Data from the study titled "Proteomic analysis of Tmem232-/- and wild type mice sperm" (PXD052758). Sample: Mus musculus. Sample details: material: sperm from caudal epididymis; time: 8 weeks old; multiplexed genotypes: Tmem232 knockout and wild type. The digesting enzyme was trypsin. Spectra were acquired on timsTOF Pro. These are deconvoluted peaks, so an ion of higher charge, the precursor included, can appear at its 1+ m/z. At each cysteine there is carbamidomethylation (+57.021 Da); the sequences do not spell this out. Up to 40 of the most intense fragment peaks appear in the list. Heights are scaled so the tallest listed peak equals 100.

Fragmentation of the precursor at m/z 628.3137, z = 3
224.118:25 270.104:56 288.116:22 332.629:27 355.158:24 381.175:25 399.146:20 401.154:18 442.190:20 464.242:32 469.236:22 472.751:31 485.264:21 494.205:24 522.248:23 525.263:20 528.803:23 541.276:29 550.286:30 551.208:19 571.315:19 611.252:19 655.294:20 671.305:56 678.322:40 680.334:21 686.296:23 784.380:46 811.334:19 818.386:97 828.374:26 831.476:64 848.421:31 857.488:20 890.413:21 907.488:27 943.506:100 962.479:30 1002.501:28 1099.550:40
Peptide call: AQESALPSPIAFADGGHSK [60%]; alternatively another sequence or form [40%]
Assigned peaks:
288.116 → int(ESA)
399.146 → b4-NH3+
541.276 → y11-H2O++
550.286 → y11++
671.305 → y7+
680.334 → b7-NH3+
784.380 → b8+
818.386 → y8+
1002.501 → y10+
1099.550 → y11+